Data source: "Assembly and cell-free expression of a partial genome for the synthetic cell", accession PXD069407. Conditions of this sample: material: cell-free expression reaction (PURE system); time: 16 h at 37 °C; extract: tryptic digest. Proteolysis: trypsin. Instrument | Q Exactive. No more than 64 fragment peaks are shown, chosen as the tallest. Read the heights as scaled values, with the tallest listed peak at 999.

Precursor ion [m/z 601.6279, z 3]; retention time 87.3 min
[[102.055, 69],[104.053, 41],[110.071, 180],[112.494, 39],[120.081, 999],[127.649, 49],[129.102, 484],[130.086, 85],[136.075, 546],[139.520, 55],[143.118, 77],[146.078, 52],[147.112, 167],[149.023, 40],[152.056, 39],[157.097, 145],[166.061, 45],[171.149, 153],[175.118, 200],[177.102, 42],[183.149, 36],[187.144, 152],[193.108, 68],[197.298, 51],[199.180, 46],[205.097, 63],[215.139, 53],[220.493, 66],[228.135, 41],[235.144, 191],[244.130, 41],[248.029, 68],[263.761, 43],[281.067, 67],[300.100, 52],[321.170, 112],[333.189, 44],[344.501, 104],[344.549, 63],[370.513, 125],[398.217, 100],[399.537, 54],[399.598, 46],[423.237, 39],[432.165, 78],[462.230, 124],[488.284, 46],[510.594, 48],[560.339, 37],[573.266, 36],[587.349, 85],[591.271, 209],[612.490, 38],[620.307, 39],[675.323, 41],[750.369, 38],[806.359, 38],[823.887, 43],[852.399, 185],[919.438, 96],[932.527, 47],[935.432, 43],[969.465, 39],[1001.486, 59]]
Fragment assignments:
- y1+ +R, 175.118
- y3+ +GT, 333.189
- y4+ +E, 462.230
- y5+ +E, 591.271
- y13++, 750.369
- y14++ +F, 823.887
- y15++ +G, 852.399
- b2+ +VG, 157.097
- y5-H2O+, 573.266
- b15-NH3++, 806.359
- a2+, 129.102
- imm. E, 102.055
- imm. F, 120.081
Leading candidate: VGFFNPIASEKEEGTR and a sodium ion in place of a proton (+21.982 Da), position not fixed by the fragments [40%]
Neutral mass: 1801.862 Da